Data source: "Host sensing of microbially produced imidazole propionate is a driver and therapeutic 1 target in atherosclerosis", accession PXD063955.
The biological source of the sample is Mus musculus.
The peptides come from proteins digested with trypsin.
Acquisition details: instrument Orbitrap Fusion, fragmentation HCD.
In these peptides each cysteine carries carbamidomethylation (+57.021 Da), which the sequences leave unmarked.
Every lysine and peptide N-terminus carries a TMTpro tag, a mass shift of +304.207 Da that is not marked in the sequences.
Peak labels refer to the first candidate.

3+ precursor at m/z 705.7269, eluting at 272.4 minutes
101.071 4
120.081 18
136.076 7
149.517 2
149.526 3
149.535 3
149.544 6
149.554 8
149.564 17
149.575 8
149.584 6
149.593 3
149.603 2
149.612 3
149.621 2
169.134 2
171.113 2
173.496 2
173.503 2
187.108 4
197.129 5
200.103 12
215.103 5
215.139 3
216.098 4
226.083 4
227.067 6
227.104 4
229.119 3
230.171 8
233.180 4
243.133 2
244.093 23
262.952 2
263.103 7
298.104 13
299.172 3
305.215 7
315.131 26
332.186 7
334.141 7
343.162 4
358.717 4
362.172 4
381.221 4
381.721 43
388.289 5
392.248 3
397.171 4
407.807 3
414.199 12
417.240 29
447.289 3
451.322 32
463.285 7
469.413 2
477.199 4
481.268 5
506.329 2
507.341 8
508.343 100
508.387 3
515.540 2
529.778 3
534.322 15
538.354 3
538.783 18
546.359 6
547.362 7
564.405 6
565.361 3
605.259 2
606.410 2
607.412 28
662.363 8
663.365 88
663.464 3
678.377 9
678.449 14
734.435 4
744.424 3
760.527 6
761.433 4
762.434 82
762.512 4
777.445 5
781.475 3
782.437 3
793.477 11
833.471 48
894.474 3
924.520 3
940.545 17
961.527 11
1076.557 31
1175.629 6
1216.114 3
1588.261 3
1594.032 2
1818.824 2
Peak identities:
| m/z | ion |
|---|---|
| 451.322 | y1 +K |
| 508.343 | y2 +G |
| 607.412 | y3 +V |
| 678.449 | y4 +A |
| 793.477 | y5 +D |
| 940.545 | y6 +F |
| 392.248 | b1 +S |
| 463.285 | b2 +A |
| 534.322 | b3 +A |
| 663.365 | b4 +E |
| 762.434 | b5 +V |
| 833.471 | b6 +A |
| 961.527 | b7 +Q |
| 1076.557 | b8 +D |
| 1175.629 | b9 +V |
| 744.424 | b5-H2O |
| 506.329 | a3 |
| 734.435 | a5 |
| 171.113 | VA internal |
| 187.108 | DV-CO internal |
| 200.103 | AQ internal |
| 215.103 | DV internal |
| 216.098 | QD-CO internal |
| 229.119 | EV internal |
| 244.093 | QD internal |
| 263.103 | FD internal |
| 299.172 | VAQ internal |
| 315.131 | AQD internal |
| 334.141 | FDA internal |
| 343.162 | QDV internal |
| 362.172 | DVF internal |
| 414.199 | VAQD internal |
| 477.199 | DVFD internal |
| 101.071 | immonium Q |
| 120.081 | immonium F |
| 305.215 | intact tag |
Potential peptides:
#1 SAAEVAQDVFDAVGK (confidence 99%)
Precursor error: +4.0 ppm; Intensity explained: 65%; Bonds covered: 14 of 14; Source protein: Dehydrogenase/reductase SDR family member 7B (Dhrs7b, Q99J47); Residues: 266-280; Observed mass: 2114.159 Da; Residues whose order the peaks leave open: none